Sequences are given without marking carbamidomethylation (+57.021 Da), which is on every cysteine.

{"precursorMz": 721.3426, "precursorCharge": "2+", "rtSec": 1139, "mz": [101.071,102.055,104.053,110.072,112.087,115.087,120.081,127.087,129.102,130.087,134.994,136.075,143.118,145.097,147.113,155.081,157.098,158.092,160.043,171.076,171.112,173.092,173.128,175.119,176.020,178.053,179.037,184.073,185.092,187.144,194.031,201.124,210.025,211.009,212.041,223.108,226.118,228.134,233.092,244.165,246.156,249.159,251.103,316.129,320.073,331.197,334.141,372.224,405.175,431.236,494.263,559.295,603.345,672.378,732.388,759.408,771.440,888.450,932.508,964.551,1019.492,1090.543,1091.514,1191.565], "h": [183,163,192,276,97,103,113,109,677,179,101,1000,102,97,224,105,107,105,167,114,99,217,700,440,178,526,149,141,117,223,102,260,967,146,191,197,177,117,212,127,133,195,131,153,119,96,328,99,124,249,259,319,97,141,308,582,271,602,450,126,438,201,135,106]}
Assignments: 136.08: immonium Y | 888.45: y9 | 759.41: y8 | 175.12: y1 | 1019.49: y10 | 334.14: b3-H2O | 559.30: y6 | 431.24: y5 | 233.09: b2-H2O | 223.11: a2 | 104.05: immonium M | 101.07: immonium Q | 102.06: immonium E | 672.38: y7 | 246.16: y2 | 251.10: b2 | 405.18: b4-H2O | 158.09: y1-NH3 | 112.09: immonium R-NH3
First choice: YSTAMESIQGGAAR
Estimated confidence: 0.99
Modifications: none
Molecular formula: C59H96N18O22S
Intensity explained: 37%
Bonds covered: 9 of 13
Source protein: Phosphatidylinositol 4-phosphate 5-kinase type-1 gamma (PIP5K1C, O60331)
Residues: 354-367
Organism: Homo sapiens
Observed mass: 1440.671 Da
Order taken from the database: Y1-S2, T3-A4, G10-A12

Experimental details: The biological material was derived from Homo sapiens. Conditions of this sample: run type: fraction series; material: post-mortem brain tissue; clinical group: dementia; fraction: ERLIC fraction 05. The technique used to fragment the peptides was HCD.